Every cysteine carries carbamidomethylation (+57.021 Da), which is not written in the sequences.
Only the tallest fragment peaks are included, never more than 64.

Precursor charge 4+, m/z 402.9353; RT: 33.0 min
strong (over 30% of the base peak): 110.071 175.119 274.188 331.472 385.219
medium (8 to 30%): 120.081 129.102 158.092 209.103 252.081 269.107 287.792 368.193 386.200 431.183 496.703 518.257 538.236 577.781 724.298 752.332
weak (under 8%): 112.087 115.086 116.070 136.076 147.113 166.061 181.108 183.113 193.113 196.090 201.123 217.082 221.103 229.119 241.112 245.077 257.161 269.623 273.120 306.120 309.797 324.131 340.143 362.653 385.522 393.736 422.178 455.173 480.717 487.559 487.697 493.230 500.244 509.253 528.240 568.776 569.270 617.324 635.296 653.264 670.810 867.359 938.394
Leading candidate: MHAN[+0.9840]HREDVDEVR, confident, 99%
Chemical formula: C64H101N23O24S
Theoretical neutral mass: 1607.7111 Da
Precursor mass error: +0.6 ppm
Explained intensity: 75%
Bonds covered: 9 of 12
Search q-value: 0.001
Annotation: 110.071 (imm H), 112.087 (imm R-17), 158.092 (y1-17), 175.119 (y1), 181.108 (int. HA-28), 193.113 (y3-18^2), 201.123 (int. EV-28), 209.103 (int. HA), 217.082 (int. ED-28), 229.119 (int. EV), 241.112 (a2), 245.077 (int. ED), 257.161 (y2-17), 269.107 (b2), 274.188 (y2), 324.131 (int. HAN[+0.9840]), 331.472 (b8^3), 340.143 (b3), 385.219 (y3-18), 385.522 (y9^3), 386.200 (y3-17), 455.173 (b4), 487.697 (b8-18^2), 493.230 (y12^3), 496.703 (b8^2), 500.244 (y4-18), 509.253 (y8^2), 518.257 (y4), 538.236 (int. N[+0.9840]HRE), 568.776 (y9-18^2), 569.270 (y9-17^2), 577.781 (y9^2), 617.324 (y5), 635.296 (y10^2), 670.810 (y11^2)

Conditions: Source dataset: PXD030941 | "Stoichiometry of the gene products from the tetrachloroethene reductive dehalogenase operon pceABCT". Organism of origin: Dehalobacter restrictus. Enzymatic digestion was performed using trypsin. Acquisition details: instrument Orbitrap Exploris 480, fragmentation HCD.